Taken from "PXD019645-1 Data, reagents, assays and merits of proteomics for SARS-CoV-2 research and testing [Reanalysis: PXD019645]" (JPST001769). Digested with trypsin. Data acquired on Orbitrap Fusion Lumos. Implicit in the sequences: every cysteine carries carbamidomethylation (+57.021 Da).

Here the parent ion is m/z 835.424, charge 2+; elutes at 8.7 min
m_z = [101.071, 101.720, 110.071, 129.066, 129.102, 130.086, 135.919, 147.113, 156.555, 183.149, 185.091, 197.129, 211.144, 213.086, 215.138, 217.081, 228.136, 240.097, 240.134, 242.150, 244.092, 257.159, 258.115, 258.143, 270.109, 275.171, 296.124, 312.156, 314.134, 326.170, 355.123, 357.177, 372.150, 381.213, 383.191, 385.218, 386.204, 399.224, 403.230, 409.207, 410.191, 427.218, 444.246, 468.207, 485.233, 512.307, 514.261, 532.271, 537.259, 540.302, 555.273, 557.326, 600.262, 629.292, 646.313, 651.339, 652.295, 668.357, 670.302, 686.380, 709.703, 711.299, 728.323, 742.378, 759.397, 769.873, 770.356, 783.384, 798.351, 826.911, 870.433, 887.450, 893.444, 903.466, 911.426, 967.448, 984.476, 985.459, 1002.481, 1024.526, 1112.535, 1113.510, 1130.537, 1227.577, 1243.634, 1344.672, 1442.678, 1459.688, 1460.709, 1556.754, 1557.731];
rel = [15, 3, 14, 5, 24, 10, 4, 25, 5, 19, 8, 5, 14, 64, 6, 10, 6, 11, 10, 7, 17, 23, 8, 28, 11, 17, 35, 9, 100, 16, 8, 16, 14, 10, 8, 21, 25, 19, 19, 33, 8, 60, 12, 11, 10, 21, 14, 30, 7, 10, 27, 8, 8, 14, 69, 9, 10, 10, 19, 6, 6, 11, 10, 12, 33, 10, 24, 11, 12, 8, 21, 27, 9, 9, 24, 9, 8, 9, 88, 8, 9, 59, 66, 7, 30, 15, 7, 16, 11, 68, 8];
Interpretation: IPDTLQDQLNEQQK (very strong)
PTMs: none
Matched intensity: 83%
Cleavages seen: 13 of 13
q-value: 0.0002
Stretches of unproven order: none
Fragment annotation: 147.113: y1 +K; 275.171: y2 +Q; 403.230: y3 +Q; 532.271: y4 +E; 646.313: y5 +N; 759.397: y6 +L; 887.450: y7 +Q; 1002.481: y8 +D; 1130.537: y9 +Q; 1243.634: y10 +L; 1344.672: y11 +T; 1459.688: y12 +D; 1556.754: y13 +P; 211.144: b2 +IP; 326.170: b3 +D; 427.218: b4 +T; 540.302: b5 +L; 668.357: b6 +Q; 783.384: b7 +D; 1024.526: b9 +QL; 129.102: y1-H2O; 130.086: y1-NH3; 257.159: y2-H2O; 258.143: y2-NH3; 385.218: y3-H2O; 386.204: y3-NH3; 514.261: y4-H2O; 629.292: y5-NH3; 742.378: y6-NH3; 870.433: y7-NH3; 984.476: y8-H2O; 985.459: y8-NH3; 1112.535: y9-H2O; 1113.510: y9-NH3; 1442.678: y12-NH3; 769.873: y13-H2O^2; 770.356: y13-NH3^2; 409.207: b4-H2O; 651.339: b6-NH3; 893.444: b8-H2O; 183.149: a2; 399.224: a4; 512.307: a5; 826.911: parent-NH3^2; 185.091: internal PD-CO; 197.129: internal TL-H2O; 213.086: internal PD; 215.138: internal TL; 217.081: internal DT; 242.150: internal LQ; 244.092: internal QD; 296.124: internal PDT-H2O; 314.134: internal PDT; 357.177: internal LQD; 372.150: internal QDQ; 485.233: internal LQDQ; 555.273: internal PDTLQ; 670.302: internal PDTLQD; 101.071: imm(Q)